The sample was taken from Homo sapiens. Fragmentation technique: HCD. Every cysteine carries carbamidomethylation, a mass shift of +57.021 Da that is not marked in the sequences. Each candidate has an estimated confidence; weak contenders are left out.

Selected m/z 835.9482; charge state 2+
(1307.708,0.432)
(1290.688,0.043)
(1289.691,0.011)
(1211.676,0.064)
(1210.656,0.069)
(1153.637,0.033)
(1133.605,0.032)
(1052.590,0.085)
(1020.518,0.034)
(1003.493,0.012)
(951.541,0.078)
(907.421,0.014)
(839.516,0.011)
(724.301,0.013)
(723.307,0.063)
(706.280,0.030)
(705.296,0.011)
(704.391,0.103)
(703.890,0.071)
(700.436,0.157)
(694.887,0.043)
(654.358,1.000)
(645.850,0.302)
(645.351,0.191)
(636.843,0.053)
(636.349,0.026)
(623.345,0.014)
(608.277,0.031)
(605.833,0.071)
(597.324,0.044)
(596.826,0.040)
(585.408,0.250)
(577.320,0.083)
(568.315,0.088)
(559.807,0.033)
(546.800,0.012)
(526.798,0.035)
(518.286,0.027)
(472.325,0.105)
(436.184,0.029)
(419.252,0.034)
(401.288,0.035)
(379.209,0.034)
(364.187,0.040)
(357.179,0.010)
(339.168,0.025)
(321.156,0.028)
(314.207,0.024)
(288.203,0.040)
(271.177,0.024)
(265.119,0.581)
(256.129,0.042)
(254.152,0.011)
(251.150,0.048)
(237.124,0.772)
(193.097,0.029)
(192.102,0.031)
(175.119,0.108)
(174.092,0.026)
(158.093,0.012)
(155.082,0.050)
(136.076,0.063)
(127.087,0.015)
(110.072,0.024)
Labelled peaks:
| m/z | ion |
|---|---|
| 175.12 | y1 +R |
| 288.20 | y2 +L |
| 401.29 | y3 +L |
| 472.33 | y4 +A |
| 585.41 | y5 +I |
| 700.44 | y6 +D |
| 419.25 | y7(2+) +H |
| 951.54 | y8 +N |
| 1052.59 | y9 +T |
| 526.80 | y9(2+) |
| 1153.64 | y10 +T |
| 577.32 | y10(2+) |
| 1210.66 | y11 +G |
| 605.83 | y11(2+) |
| 1307.71 | y12 +P |
| 654.36 | y12(2+) |
| 703.89 | y13(2+) +V |
| 265.12 | b2 +TY |
| 364.19 | b3 +V |
| 158.09 | y1-NH3 |
| 271.18 | y2-NH3 |
| 518.29 | y9-NH3(2+) |
| 568.32 | y10-H2O(2+) |
| 596.83 | y11-H2O(2+) |
| 597.32 | y11-NH3(2+) |
| 1289.69 | y12-H2O |
| 1290.69 | y12-NH3 |
| 645.35 | y12-H2O(2+) |
| 645.85 | y12-NH3(2+) |
| 694.89 | y13-H2O(2+) |
| 237.12 | a2 |
| 127.09 | internal PG-CO |
| 155.08 | internal PG |
| 254.15 | internal VPG |
| 256.13 | internal PGT |
| 357.18 | internal PGTT |
| 608.28 | internal PGTTNH |
| 110.07 | immonium H |
| 136.08 | immonium Y |
| 704.39 | y13(2+) isotope |
Peptide candidates:
* TYVPGTTNHDIALLR (0.99)
Precursor error: +1.8 ppm
Explained intensity: 88%
Cleavages seen: 13 of 14
Protein's organism: Homo sapiens
Measured neutral mass: 1669.882 Da
Residues the ladder does not order: T1-Y2